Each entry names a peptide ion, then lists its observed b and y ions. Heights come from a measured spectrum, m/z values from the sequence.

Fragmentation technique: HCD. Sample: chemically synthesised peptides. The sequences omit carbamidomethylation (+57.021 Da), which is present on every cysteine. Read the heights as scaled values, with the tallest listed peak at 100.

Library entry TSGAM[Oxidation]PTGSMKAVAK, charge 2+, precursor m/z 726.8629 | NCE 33
> 147.113	25 "y1+"
> 218.150	21 "y2+"
> 246.108	10 "b3+"
> 317.146	32 "b4+"
> 464.181	11 "b5+"
> 495.276	8 "y10++"
> 568.794	13 "y11++"
> 676.339	7 "y14++"
> 791.444	10 "y8+"
> 989.545	100 "y10+"

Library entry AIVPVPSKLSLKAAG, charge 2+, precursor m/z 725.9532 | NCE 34
> 147.076	1 "y2+"
> 185.128	100 "b2+"
> 218.114	2 "y3+"
> 284.197	13 "b3+"
> 346.208	6 "y4+"
> 381.250	7 "b4+"
> 394.255	2 "y8++"
> 437.771	1 "y9++"
> 459.293	2 "y5+"
> 480.318	1 "b5+"
> 486.298	51 "y10++"
> 535.832	4 "y11++"
> 546.325	5 "y6+"
> 584.358	19 "y12++"
> 633.893	8 "y13++"
> 659.409	5 "y7+"
> 787.504	3 "y8+"
> 874.536	3 "y9+"
> 971.588	44 "y10+"
> 1070.657	3 "y11+"
> 1105.698	1 "b11+"
> 1167.710	29 "y12+"
> 1266.778	2 "y13+"

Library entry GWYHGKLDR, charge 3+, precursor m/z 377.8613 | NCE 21
> 175.119	3 "y1+"
> 202.119	1 "y3++"
> 244.108	17 "b2+"
> 290.146	2 "y2+"
> 294.677	3 "y5++"
> 301.130	7 "b5++"
> 363.206	17 "y6++"
> 403.230	4 "y3+"
> 444.738	100 "y7++"
> 479.233	1 "b8++"
> 531.325	1 "y4+"
> 537.778	3 "y8++"
> 544.230	1 "b4+"
> 588.346	12 "y5+"
> 725.405	1 "y6+"
> 888.469	1 "y7+"

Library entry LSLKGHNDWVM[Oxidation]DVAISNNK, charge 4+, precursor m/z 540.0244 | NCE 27
> 147.113	6 "y1+"
> 201.123	4 "b2+"
> 261.156	6 "y2+"
> 288.161	5 "y5++"
> 323.680	2 "y6++"
> 375.199	9 "y3+"
> 375.716	2 "b7++"
> 433.217	15 "b11+++"
> 462.231	52 "y4+"
> 471.559	11 "b12+++"
> 526.270	18 "b9++"
> 528.261	5 "b14+++"
> 575.315	47 "y5+"
> 575.804	39 "b10++"
> 615.297	3 "y16+++"
> 646.352	98 "y6+"
> 649.322	21 "b11++"
> 706.835	100 "b12++"
> 745.420	2 "y7+"
> 756.369	13 "b13++"
> 791.888	8 "b14++"
> 860.447	3 "y8+"
> 865.453	3 "b8+"
> 1051.532	4 "b9+"

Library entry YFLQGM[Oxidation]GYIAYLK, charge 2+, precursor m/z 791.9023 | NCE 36
> 147.113	27 "y1+"
> 260.197	30 "y2+"
> 311.139	100 "b2+"
> 423.260	29 "y3+"
> 494.297	44 "y4+"
> 607.381	20 "y5+"
> 770.445	5 "y6+"
> 827.466	20 "y7+"
> 974.502	4 "y8+"
> 1031.523	21 "y9+"
> 1159.582	5 "y10+"
> 1272.666	3 "y11+"

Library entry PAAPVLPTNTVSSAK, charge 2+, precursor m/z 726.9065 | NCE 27
> 147.113	1 "y1+"
> 169.097	31 "b2+"
> 218.150	1 "y2+"
> 240.134	53 "b3+"
> 305.182	1 "y3+"
> 337.187	5 "b4+"
> 392.214	4 "y4+"
> 436.255	12 "b5+"
> 452.740	3 "y9++"
> 491.282	1 "y5+"
> 509.282	7 "y10++"
> 549.340	27 "b6+"
> 592.330	1 "y6+"
> 607.343	52 "y12++"
> 642.862	28 "y13++"
> 646.392	1 "b7+"
> 706.373	1 "y7+"
> 807.421	2 "y8+"
> 904.473	100 "y9+"
> 962.531	1 "b10+"
> 1017.557	27 "y10+"
> 1061.599	1 "b11+"
> 1116.626	9 "y11+"
> 1213.679	69 "y12+"
> 1284.716	9 "y13+"
> 1355.753	4 "y14+"

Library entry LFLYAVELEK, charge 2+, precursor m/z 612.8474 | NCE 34
> 147.113	12 "y1+"
> 261.160	100 "b2+"
> 276.155	7 "y2+"
> 374.244	12 "b3+"
> 389.239	20 "y3+"
> 518.282	22 "y4+"
> 617.350	19 "y5+"
> 688.388	41 "y6+"
> 851.451	60 "y7+"
> 964.535	55 "y8+"
> 1111.603	11 "y9+"

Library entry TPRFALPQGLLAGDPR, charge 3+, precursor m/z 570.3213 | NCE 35
> 175.119	15 "y1+"
> 199.108	4 "b2+"
> 272.172	100 "y2+"
> 392.229	4 "b7++"
> 444.220	5 "y4+"
> 456.259	1 "b8++"
> 484.769	15 "b9++"
> 512.283	2 "y10++"
> 515.257	15 "y5+"
> 541.311	8 "b10++"
> 573.314	4 "b5+"
> 628.341	17 "y6+"
> 686.398	32 "b6+"
> 741.425	3 "y7+"
> 798.447	10 "y8+"
> 911.510	4 "b8+"
> 926.505	3 "y9+"
> 968.531	15 "b9+"
> 1081.615	4 "b10+"

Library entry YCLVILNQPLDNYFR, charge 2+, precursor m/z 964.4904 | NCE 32
> 175.119	14 "y1+"
> 322.187	6 "y2+"
> 324.101	94 "b2+"
> 437.185	87 "b3+"
> 485.251	5 "y3+"
> 536.254	31 "b4+"
> 599.294	49 "y4+"
> 649.338	9 "b5+"
> 714.321	8 "y5+"
> 762.422	2 "b6+"
> 827.405	2 "y6+"
> 924.457	100 "y7+"
> 1004.523	4 "b8+"
> 1052.516	19 "y8+"
> 1166.559	70 "y9+"
> 1279.643	87 "y10+"
> 1392.727	69 "y11+"
> 1491.795	24 "y12+"
> 1604.880	14 "y13+"